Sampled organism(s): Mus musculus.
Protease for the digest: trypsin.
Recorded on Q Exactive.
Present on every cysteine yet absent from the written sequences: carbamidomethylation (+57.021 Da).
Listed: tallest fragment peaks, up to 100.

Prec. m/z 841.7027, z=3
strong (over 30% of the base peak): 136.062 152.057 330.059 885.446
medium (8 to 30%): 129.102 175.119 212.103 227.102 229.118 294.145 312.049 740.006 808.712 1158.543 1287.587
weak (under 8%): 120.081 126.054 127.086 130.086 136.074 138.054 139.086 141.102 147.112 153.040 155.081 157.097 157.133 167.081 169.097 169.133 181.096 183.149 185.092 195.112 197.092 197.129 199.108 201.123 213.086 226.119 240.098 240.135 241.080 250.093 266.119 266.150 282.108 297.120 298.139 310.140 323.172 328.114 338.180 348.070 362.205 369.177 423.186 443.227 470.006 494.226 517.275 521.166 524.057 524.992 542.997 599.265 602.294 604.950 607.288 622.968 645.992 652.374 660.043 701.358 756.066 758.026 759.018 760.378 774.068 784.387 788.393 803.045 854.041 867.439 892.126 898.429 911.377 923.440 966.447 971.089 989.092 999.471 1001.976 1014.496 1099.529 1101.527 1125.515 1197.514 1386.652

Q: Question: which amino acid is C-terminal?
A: Arginine, i.e. R.

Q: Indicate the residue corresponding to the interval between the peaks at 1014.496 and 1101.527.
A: The two peaks differ by 87.031; this matches serine (S), residue mass 87.032.

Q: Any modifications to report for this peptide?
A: Yes. Modification(s): acetylation on the N-terminus and phosphorylation on T2.

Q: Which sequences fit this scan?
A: (ac)-AT(ph)PEASGSGEKVEGSEPSVTYYR (prob. 99%)

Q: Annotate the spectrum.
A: [(175.119, "y1"), (338.180, "y2"), (602.294, "y4"), (701.358, "y5"), (788.393, "y6"), (885.446, "y7"), (443.227, "y7^2"), (1014.496, "y8"), (1101.527, "y9"), (1158.543, "y10"), (1287.587, "y11"), (1386.652, "y12"), (966.447, "y18^2"), (1001.976, "y19^2"), (521.166, "b4"), (867.439, "y7-H2O"), (197.092, "b2-H3PO4"), (294.145, "b3-H3PO4"), (423.186, "b4-H3PO4"), (494.226, "b5-H3PO4"), (911.377, "b10-H3PO4"), (298.139, "int PEA"), (136.074, "imm Y")]

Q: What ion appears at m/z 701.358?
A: The peak at m/z 701.358 belongs to y5, i.e. the last 5 residues (VTYYR), charge 1+.

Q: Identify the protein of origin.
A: Cytochrome b5 type B (Cyb5b, Q9CQX2), residues 2 to 24.